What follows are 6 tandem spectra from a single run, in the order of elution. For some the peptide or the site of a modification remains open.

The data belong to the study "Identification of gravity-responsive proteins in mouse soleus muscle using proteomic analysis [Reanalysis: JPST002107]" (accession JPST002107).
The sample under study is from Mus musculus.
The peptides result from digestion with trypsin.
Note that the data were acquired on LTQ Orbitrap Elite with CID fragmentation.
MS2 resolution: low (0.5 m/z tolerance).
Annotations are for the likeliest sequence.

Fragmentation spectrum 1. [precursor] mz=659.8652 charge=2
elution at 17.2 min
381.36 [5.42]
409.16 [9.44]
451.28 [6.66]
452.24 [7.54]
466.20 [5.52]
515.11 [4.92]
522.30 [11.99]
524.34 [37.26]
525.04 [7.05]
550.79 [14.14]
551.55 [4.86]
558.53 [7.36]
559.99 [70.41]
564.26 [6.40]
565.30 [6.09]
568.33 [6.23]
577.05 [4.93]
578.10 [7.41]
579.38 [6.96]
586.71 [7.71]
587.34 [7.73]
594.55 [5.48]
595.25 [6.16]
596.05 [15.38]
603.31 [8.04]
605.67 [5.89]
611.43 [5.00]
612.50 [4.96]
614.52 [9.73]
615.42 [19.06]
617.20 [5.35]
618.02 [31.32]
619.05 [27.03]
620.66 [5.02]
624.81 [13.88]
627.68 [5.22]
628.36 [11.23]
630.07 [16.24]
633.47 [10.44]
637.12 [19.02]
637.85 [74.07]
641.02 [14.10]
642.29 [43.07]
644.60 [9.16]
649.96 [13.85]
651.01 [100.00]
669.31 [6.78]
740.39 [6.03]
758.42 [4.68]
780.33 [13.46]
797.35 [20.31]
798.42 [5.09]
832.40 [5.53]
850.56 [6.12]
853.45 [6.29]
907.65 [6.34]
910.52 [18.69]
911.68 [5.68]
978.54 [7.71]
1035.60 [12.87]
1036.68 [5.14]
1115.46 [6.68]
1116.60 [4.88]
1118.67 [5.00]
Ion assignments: none
Sequence: none found

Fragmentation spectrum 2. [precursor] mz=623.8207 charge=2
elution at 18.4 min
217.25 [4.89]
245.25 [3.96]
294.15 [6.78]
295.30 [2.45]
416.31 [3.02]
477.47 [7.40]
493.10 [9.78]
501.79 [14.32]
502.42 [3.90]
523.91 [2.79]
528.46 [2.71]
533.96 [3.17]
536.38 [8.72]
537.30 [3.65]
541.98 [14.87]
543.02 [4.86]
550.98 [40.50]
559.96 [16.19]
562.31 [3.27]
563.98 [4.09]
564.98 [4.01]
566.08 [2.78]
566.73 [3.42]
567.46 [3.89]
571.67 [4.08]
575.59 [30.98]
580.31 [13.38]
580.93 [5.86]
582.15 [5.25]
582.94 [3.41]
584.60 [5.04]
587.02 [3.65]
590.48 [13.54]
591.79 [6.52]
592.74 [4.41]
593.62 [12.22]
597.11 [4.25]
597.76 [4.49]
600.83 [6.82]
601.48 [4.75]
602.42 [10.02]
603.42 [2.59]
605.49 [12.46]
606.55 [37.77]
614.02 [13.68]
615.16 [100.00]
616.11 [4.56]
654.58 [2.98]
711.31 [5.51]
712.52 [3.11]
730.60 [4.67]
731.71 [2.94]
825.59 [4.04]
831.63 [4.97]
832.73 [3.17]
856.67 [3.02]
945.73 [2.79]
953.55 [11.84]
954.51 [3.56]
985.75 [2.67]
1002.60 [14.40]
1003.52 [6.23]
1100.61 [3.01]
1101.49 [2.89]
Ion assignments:
294.15  y2
536.38  y4
730.60  y5
831.63  y6
1002.60  y8
501.79  y8++
575.59  y9++
245.25  b2
711.31  b6
953.55  b8
1100.61  b9
550.98  b9++
493.10  y8-H2O++
541.98  b9-H2O++
217.25  a2
615.16  p-H2O++
537.30  y4 iso1
832.73  y6 iso1
954.51  b8 iso1
1003.52  y8 iso1
Sequence: PFGNTH(cam)NKFK (70%); else another sequence or form (30%)

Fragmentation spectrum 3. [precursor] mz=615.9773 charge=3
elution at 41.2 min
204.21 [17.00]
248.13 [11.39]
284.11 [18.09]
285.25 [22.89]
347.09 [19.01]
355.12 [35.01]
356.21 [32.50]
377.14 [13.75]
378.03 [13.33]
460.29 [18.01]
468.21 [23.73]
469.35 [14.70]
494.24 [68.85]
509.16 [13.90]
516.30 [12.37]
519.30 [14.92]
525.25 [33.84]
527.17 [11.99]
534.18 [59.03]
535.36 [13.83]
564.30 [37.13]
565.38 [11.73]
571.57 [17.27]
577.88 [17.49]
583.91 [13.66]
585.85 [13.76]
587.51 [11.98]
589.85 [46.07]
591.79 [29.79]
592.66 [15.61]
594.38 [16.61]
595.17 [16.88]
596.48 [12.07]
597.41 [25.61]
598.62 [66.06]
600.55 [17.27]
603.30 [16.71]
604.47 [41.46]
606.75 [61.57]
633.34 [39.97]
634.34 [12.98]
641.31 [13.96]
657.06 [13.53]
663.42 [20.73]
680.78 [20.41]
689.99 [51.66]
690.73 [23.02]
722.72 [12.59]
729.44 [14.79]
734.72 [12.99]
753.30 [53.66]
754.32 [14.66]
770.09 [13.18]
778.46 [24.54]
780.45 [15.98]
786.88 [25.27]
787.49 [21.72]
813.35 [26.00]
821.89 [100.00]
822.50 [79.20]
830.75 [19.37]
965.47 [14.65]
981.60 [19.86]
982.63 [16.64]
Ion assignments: none
Sequence: unknown

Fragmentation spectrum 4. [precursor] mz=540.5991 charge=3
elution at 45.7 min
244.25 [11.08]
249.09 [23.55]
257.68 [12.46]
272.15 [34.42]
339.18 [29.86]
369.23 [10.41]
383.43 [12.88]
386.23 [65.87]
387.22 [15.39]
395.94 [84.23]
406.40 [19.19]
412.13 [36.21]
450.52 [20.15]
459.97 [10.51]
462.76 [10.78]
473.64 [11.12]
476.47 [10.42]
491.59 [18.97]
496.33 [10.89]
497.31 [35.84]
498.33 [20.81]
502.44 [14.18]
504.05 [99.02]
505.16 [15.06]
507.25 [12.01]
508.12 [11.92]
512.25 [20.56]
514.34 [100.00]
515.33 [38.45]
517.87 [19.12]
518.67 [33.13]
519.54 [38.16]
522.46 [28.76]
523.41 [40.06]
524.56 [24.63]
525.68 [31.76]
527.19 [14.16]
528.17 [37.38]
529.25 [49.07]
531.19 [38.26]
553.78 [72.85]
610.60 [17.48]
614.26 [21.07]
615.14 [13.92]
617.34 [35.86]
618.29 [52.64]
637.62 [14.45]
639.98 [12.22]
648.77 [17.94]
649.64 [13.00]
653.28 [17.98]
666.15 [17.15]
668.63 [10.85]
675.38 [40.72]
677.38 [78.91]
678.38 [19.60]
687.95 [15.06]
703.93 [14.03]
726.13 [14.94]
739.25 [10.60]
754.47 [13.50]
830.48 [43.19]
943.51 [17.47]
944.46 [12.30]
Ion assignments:
272.15  y2
386.23  y3
514.34  y4
257.68  y4++
677.38  y5
339.18  y5++
395.94  y6++
504.05  y8++
617.34  y10++
739.25  y12++
614.26  b5
830.48  b7
943.51  b8
618.29  b10++
496.33  y4-H2O
412.13  y10+++ or b10+++
450.52  y11+++ or b11+++
553.78  b9++ or y9++
387.22  y3 iso1
515.33  y4 iso1
678.38  y5 iso1
944.46  b8 iso1
Sequence: C(pyrocam)QDKVSELYKNPR (70%); else another sequence or form (30%)

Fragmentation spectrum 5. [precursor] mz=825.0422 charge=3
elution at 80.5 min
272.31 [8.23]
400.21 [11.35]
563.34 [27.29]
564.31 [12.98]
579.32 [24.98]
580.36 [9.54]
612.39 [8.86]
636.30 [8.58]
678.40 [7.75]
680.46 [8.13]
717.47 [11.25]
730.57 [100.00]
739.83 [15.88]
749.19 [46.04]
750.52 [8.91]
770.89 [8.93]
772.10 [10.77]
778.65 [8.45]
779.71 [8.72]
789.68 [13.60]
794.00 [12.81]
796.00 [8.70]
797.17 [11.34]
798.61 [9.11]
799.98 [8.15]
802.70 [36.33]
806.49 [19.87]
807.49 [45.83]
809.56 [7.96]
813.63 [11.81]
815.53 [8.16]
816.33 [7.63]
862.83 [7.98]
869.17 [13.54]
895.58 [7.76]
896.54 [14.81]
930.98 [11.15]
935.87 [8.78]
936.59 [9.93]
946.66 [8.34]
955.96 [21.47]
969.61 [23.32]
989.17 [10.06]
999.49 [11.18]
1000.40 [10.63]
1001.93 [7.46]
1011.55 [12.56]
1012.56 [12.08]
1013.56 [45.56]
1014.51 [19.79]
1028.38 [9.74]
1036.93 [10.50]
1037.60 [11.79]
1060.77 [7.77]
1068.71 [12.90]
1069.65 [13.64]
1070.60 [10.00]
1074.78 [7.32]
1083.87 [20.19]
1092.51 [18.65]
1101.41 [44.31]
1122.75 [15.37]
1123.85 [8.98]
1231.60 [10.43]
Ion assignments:
272.31  y2
563.34  y4
896.54  y6
1011.55  y7
1231.60  y9
730.57  y11++
809.56  y13++
789.68  b15++
862.83  b16++
955.96  b17++
1037.60  b18++
1101.41  b19++
1092.51  b19-H2O++
400.21  y3 or b7++
564.31  y4 iso1
Sequence: (carb)-GTWEKPGGASPMGYDFWYQPR (40%); else GTWEK(carb)PGGASPMGYDFWYQPR (15%); else GTWEKPGDAAPMGYDFWYQPR with an M+1 precursor (15%); else another sequence or form (30%)

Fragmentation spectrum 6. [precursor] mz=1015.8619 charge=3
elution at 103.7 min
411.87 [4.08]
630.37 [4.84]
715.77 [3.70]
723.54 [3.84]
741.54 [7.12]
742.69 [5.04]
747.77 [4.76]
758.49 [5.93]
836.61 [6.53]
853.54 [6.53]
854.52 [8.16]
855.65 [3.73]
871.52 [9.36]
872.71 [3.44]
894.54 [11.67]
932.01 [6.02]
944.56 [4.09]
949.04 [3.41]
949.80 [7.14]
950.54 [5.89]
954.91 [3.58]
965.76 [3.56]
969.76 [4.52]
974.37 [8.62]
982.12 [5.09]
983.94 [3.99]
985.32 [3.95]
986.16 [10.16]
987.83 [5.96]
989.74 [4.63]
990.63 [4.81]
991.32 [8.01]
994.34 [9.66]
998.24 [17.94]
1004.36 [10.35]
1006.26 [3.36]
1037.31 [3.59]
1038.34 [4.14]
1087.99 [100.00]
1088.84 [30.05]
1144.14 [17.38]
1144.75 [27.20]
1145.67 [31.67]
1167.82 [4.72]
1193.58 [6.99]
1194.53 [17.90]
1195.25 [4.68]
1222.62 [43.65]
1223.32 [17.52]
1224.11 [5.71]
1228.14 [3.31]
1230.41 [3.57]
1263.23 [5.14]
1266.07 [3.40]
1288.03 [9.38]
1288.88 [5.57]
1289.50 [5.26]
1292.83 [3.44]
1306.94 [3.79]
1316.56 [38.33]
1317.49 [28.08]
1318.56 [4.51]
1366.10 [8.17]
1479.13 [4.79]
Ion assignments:
836.61  y16++
1087.99  y20++
1144.14  y21++
1222.62  y23++
1288.03  y24++
1316.56  y25++
1366.10  y26++
758.49  b8
871.52  b9
853.54  b9-H2O
854.52  b9-NH3
950.54  b10-H2O
855.65  b9-NH3 iso1
872.71  b9 iso1
Sequence: SNLVGMGVIPLEYLPGETADSLGLTGRER with an M+1 precursor (90%)
Matched intensity: 40% | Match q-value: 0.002 | Protein: Cytoplasmic aconitate hydratase (Aco1, P28271) | Species: Mus musculus | Stretches of unproven order: S1-L3, G7-V8, P10-Y13, L14-R29